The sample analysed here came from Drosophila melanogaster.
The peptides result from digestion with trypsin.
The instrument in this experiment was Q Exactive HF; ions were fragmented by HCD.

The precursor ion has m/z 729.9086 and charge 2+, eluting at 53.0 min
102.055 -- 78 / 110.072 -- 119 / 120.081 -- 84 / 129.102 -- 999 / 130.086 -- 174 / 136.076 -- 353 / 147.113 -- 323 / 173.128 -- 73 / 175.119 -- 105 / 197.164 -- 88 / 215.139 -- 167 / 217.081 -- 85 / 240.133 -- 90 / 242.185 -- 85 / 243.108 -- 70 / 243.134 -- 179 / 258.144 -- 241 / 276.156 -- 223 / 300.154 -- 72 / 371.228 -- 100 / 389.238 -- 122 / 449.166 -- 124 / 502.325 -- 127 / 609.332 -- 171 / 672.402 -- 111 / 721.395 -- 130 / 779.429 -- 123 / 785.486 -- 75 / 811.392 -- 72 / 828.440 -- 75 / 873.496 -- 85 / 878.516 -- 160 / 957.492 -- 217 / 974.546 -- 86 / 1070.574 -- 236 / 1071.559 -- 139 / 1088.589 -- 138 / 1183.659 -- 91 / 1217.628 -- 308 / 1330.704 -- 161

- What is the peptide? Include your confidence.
  KLENTELELLEK
Certainty: 0.99

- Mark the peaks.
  [(102.055, "immonium E"), (129.102, "y1-H2O"), (130.086, "y1-NH3"), (147.113, "y1"), (215.139, "int LE-CO"), (242.185, "b2"), (243.134, "int LE"), (258.144, "y2-H2O"), (276.156, "y2"), (371.228, "b3"), (389.238, "y3"), (502.325, "y4"), (721.395, "p-NH3++"), (828.440, "b7"), (873.496, "y7"), (957.492, "b8"), (974.546, "y8"), (1070.574, "b9"), (1071.559, "y9-NH3"), (1088.589, "y9"), (1183.659, "b10"), (1217.628, "y10"), (1330.704, "y11")]

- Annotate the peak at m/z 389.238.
  m/z 389.238 corresponds to y3, i.e. the last 3 residues (LEK), charge 1+.